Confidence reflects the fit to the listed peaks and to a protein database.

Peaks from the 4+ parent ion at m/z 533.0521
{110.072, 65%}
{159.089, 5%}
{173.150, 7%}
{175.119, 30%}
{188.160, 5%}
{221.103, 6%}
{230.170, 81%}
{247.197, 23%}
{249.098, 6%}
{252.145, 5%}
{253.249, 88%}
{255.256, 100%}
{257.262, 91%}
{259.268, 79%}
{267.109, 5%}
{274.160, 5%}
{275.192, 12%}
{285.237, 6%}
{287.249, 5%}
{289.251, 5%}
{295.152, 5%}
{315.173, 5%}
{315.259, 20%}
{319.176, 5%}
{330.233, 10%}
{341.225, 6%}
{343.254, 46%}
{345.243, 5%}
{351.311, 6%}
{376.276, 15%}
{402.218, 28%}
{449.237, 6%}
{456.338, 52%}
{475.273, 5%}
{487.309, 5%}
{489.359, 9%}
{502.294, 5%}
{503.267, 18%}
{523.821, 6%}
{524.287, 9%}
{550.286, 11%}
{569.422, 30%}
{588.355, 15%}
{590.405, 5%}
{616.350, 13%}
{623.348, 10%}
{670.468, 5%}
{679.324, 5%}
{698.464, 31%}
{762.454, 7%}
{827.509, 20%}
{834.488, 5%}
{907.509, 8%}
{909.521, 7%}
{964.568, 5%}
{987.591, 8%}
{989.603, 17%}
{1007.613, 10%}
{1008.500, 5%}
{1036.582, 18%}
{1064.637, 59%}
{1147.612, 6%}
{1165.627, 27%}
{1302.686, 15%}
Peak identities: 175.119 = y1 +R, 449.237 = y3 +HH, 550.286 = y4 +T, 679.324 = y5 +E, 1036.582 = y6 +K[TMT6plex], 1165.627 = y7 +E, 1302.686 = y8 +H, 343.254 = b1 +[TMT6plex]-I, 456.338 = b2 +L, 569.422 = b3 +L, 698.464 = b4 +E, 827.509 = b5 +E, 964.568 = b6 +H, 909.521 = b11^2+, 295.152 = y2-NH3, 1147.612 = y7-H2O, 315.259 = a1, 670.468 = a4, 588.355 = K[TMT6plex]ET internal, 616.350 = EK[TMT6plex]E internal, 110.072 = immonium H, 230.170 = intact tag
Ranking: {"[TMT6plex]-ILLEEHEK[TMT6plex]ETHHR": "99%"}
PTMs: a TMT 6/10/11-plex tag on the N-terminus and a TMT 6/10/11-plex tag on K8; Intensity explained: 42%; Bond coverage: 12 of 12; Residues whose order the peaks leave open: none

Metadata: Organism of origin: Lathyrus oleraceus subsp. oleraceus. Sample details: material: seed protein isolate. The proteins had been digested by trypsin. Tandem mass spectra were obtained on Q Exactive.